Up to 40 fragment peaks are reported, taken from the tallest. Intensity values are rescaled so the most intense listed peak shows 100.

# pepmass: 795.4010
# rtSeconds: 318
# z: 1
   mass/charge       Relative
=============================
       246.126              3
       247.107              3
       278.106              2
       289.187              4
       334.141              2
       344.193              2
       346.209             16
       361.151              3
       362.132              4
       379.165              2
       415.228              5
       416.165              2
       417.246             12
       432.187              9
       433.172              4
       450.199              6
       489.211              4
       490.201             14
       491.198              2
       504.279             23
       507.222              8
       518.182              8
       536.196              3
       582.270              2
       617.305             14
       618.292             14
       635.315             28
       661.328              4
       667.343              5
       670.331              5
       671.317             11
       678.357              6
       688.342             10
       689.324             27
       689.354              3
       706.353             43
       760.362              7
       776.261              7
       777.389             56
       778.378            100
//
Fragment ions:
289.187 → y3
344.193 → internal SAGK
346.209 → y4
379.165 → b3
417.246 → y5
432.187 → b4-H2O
433.172 → b4-NH3
450.199 → b4
489.211 → b5-H2O
504.279 → y6
507.222 → b5
617.305 → b6-H2O
618.292 → b6-NH3
635.315 → b6
667.343 → y7
678.357 → a7
688.342 → b7-H2O
689.324 → b7-NH3
706.353 → b7
777.389 → p-H2O
778.378 → p-NH3
ID: QYSAGKAA
Conf.: near certain
PTMs: none
Matched intensity: 81%
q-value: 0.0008
Species: Mus musculus
Observed mass: 794.394 Da
Residues the ladder does not order: none

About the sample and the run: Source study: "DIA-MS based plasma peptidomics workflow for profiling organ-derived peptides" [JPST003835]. The biological material was derived from Mus musculus. Sample details: material: liver; extract: endogenous peptide extract. Digestion: none; peptides measured without protease treatment. Source instrument: timsTOF HT.